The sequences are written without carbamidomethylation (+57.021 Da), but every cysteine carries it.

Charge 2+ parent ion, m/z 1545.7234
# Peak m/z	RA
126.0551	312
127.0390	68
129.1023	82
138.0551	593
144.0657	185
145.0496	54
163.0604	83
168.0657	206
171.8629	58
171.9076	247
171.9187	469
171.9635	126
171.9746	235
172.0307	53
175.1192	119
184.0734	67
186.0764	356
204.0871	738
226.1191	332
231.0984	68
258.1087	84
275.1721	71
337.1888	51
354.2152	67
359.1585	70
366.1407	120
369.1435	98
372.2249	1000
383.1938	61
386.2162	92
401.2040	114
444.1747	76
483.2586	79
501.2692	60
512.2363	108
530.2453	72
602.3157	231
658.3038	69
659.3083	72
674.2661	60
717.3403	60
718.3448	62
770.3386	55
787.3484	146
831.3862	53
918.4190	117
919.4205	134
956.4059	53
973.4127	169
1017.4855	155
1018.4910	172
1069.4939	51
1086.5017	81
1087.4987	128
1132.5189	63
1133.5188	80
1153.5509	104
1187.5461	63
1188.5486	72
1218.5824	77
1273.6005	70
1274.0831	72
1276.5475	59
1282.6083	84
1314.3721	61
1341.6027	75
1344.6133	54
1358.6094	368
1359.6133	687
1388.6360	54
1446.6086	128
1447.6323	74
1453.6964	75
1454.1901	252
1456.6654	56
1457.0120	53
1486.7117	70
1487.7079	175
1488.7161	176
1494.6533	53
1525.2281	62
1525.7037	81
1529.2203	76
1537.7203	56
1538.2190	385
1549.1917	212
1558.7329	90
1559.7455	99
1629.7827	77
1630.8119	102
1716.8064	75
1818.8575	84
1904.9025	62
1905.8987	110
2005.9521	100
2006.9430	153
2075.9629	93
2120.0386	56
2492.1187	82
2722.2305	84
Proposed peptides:
1) ADITEQEGEITSTSAAKPEDVSNDTEPQK - 99%
Mods: none
Chemical formula: C126H204N34O56
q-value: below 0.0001
Species: Bombyx mori
Observed mass: 3089.432 Da
Residues the ladder does not order: A1-T4, G8-E9, S12-A16, P18-E19, Q28-K29
Annotated peaks: 129.1023 -> y1-H2O; 275.1721 -> y2; 354.2152 -> y3-H2O; 359.1585 -> int(TEQ); 372.2249 -> y3; 383.1938 -> b4-H2O; 401.2040 -> b4; 444.1747 -> int(EQEG); 483.2586 -> y4-H2O; 501.2692 -> y4; 512.2363 -> b5-H2O; 530.2453 -> b5; 602.3157 -> y5; 658.3038 -> b6; 717.3403 -> y6; 787.3484 -> b7; 831.3862 -> y7; 918.4190 -> y8; 919.4205 -> y8 13C; 973.4127 -> b9; 1017.4855 -> y9; 1018.4910 -> y9 13C; 1086.5017 -> b10; 1132.5189 -> y10; 1133.5188 -> y10 13C; 1187.5461 -> b11; 1188.5486 -> b11 13C; 1358.6094 -> y12; 1486.7117 -> y13

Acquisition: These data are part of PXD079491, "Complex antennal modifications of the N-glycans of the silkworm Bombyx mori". Sampled organism(s): Bombyx mori. Sample details: extract: HILIC glycopeptide enrichment, trypsin in-solution digest. Digestion was done with trypsin. Spectra from Q Exactive HF, fragmentation method HCD.